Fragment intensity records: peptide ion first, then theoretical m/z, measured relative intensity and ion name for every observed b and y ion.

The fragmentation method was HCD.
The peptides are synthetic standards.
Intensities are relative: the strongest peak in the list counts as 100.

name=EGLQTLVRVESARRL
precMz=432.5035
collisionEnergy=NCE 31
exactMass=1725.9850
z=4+
132.102 2 y1
187.071 2 b2
301.690 11 y5²⁺
329.533 4 y8³⁺
362.556 10 y9³⁺
400.251 19 y10³⁺
415.746 2 y7²⁺
433.933 100 y11³⁺
476.620 71 y12³⁺
514.314 13 y13³⁺
533.321 16 y14³⁺
543.331 2 y9²⁺
599.873 1 y10²⁺
650.396 2 y11²⁺
714.426 1 y12²⁺

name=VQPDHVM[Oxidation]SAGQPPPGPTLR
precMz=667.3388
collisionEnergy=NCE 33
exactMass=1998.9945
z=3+
175.119 5 y1
228.134 31 b2
320.692 18 y6²⁺
369.219 65 y7²⁺
417.745 71 y8²⁺
486.303 4 y4
543.325 7 y5
577.273 4 b5
640.378 61 y6
676.341 8 b6
737.430 58 y7
780.901 2 y15²⁺
823.377 5 b7
834.483 100 y8
886.941 7 y17²⁺
910.409 3 b8
962.542 2 y9
981.446 3 b9
1019.563 5 y10
1038.467 9 b10
1090.600 1 y11
1166.526 18 b11
1177.632 2 y12
1324.668 1 y13

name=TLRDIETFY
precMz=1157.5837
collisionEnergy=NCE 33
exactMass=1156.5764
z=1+
215.139 27 b2
329.150 10 y2
371.240 33 b3
486.267 71 b4
599.351 18 b5
728.394 100 b6
829.441 27 b7
943.452 16 y7
976.510 51 b8
1056.536 12 y8

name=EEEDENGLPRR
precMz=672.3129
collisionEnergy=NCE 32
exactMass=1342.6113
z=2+
175.119 33 y1
259.092 11 b2
356.714 33 y6²⁺
421.236 100 y7²⁺
428.273 16 y3
478.749 29 y8²⁺
543.270 30 y9²⁺
607.792 28 y10²⁺
712.421 5 y6
956.491 4 y8
1169.507 12 b10

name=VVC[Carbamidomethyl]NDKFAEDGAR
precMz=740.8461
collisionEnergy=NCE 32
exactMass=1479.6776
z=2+
175.119 35 y1
199.144 24 b2
246.156 7 y2
303.178 62 y3
359.175 13 b3
418.204 17 y4
547.247 16 y5
561.762 7 y10²⁺
588.245 10 b5
618.284 53 y6
641.778 100 y11²⁺
691.312 46 y12²⁺
716.340 5 b6
765.353 55 y7
863.408 6 b7
893.448 32 y8
1008.474 16 y9
1122.517 19 y10
1178.515 7 b10
1282.548 33 y11

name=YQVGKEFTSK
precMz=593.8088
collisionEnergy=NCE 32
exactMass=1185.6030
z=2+
147.113 18 y1
234.145 23 y2
292.129 100 b2
335.193 15 y3
370.203 2 y6²⁺
391.198 7 b3
398.714 4 y7²⁺
448.248 10 y8²⁺
482.261 23 y4
512.277 9 y9²⁺
611.304 24 y5
705.357 4 b6
739.398 11 y6
796.420 74 y7
852.425 3 b7
895.488 95 y8
953.473 2 b8
1023.547 5 y9
1040.505 1 b9

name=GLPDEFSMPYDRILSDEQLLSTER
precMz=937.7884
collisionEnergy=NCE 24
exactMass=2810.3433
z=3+
171.113 5 b2
492.241 16 y4
512.235 11 b5
605.325 21 y5
659.304 11 b6
718.409 11 y6
780.423 5 y13²⁺
846.468 5 y7
877.376 5 b8
919.468 11 y15²⁺
967.995 100 y16²⁺
975.511 11 y8
1033.515 26 y17²⁺
1077.031 47 y18²⁺
1090.537 5 y9
1150.565 32 y19²⁺
1215.086 11 y20²⁺
1272.600 5 y21²⁺
1290.654 5 y11
1321.126 21 y22²⁺

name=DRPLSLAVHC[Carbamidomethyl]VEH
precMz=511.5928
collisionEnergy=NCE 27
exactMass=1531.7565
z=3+
156.077 100 y1
272.135 8 b2
285.119 4 y2
341.142 31 y5²⁺
377.216 6 b7²⁺
384.188 3 y3
390.677 10 y6²⁺
426.195 4 y7²⁺
482.272 3 b4
495.280 9 b9²⁺
544.218 18 y4
569.304 10 b5
575.295 13 b10²⁺
624.830 12 b11²⁺
631.322 8 y11²⁺
681.277 25 y5
682.388 9 b6
689.351 41 b12²⁺
753.425 21 b7
780.346 6 y6
851.383 5 y7
852.494 18 b8

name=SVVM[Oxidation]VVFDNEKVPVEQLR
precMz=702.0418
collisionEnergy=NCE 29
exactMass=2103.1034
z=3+
175.119 7 y1
187.108 36 b2
286.176 15 b3
371.216 12 y6²⁺
416.262 3 y3
420.751 2 y7²⁺
433.212 15 b4
484.798 2 y8²⁺
532.280 8 b5
545.304 6 y4
606.341 6 y10²⁺
631.348 3 b6
644.373 4 y5
663.854 9 y11²⁺
737.388 32 y12²⁺
741.425 100 y6
778.417 3 b7
786.923 53 y13²⁺
836.457 55 y14²⁺
840.494 16 y7
909.975 35 y15²⁺
959.509 25 y16²⁺
968.589 7 y8
1097.631 2 y9
1211.674 3 y10
1326.701 3 y11
1363.693 1 b12
1473.770 4 y12

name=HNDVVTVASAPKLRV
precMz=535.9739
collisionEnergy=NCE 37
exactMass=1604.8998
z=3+
233.606 2 b4²⁺
252.109 21 b2
274.187 4 y2
283.140 3 b5²⁺
306.713 41 y5²⁺
333.664 18 b6²⁺
342.232 7 y6²⁺
367.136 22 b3
383.198 5 b7²⁺
385.748 6 y7²⁺
387.271 13 y3
418.717 4 b8²⁺
421.266 11 y8²⁺
462.233 1 b9²⁺
466.204 51 b4
470.801 4 y9²⁺
515.366 18 y4
521.324 3 y10²⁺
565.273 45 b5
570.859 2 y11²⁺
610.325 1 b12²⁺
612.419 100 y5
666.321 42 b6
683.456 23 y6
765.389 14 b7
770.488 58 y7
836.426 5 b8
841.525 62 y8
923.458 2 b9
940.594 13 y9
1041.641 16 y10
1140.710 5 y11

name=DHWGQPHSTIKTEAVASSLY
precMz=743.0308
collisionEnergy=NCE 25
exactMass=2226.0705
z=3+
182.081 98 y1
253.093 83 b2
295.165 95 y2
382.197 12 y3
429.686 15 b7²⁺
439.172 27 b3
469.229 10 y4
473.202 12 b8²⁺
496.194 5 b4
523.726 5 b9²⁺
540.266 10 y5
580.268 12 b10²⁺
644.315 10 b11²⁺
694.839 5 b12²⁺
753.894 2 y14²⁺
759.360 12 b13²⁺
794.879 27 b14²⁺
802.420 5 y15²⁺
844.413 65 b15²⁺
858.364 5 b7
866.449 8 y16²⁺
879.932 62 b16²⁺
894.960 10 y17²⁺
923.448 50 b17²⁺
966.964 100 b18²⁺
988.000 20 y18²⁺
1023.506 35 b19²⁺
1159.528 8 b10

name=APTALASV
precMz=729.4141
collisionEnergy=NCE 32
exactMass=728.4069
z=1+
118.086 2 y1
169.097 17 b2
205.118 13 y2
270.145 69 b3
276.155 7 y3
341.182 100 b4
454.266 92 b5
460.277 3 y5
525.303 46 b6
612.335 11 b7
658.377 5 y7

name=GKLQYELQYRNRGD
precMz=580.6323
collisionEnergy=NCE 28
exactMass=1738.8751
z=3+
186.124 38 b2
299.208 11 b3
427.266 3 b4
511.262 8 y8²⁺
562.293 3 b9²⁺
575.784 11 y9²⁺
657.315 41 y10²⁺
721.345 57 y11²⁺
777.887 100 y12²⁺